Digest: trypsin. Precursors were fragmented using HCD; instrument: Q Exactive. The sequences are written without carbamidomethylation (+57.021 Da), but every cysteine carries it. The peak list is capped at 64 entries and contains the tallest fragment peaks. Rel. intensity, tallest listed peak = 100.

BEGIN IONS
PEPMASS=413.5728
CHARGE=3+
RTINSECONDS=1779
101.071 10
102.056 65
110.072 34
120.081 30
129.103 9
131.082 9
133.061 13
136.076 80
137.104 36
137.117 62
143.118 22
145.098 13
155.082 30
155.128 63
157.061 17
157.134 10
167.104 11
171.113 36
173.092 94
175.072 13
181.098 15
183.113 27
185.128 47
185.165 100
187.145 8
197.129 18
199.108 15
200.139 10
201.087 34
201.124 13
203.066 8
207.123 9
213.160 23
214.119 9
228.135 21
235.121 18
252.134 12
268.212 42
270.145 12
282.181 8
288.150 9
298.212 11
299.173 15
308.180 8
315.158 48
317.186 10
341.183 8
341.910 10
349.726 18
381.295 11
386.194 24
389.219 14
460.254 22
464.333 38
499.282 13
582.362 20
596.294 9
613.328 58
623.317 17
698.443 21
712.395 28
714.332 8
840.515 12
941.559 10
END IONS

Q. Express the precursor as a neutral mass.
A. 1237.697 Da, i.e. (m/z − 1.00728) × 3.

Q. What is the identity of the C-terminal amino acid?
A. Lysine, K.

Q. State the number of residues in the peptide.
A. Residue count: 12.

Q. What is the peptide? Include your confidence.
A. AEPTAAPHPVLK[Label:13C(6)15N(2)] (almost certain)

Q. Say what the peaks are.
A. 173.092 a2 | 102.056 imm(E) | 155.128 y1 | 137.117 y1-H2O | 268.212 y2 | 464.333 y4 | 201.087 b2 | 110.072 imm(H) | 698.443 y6 | 349.726 y6++ | 840.515 y8 | 270.145 a3 | 941.559 y9 | 341.183 internal-PTAA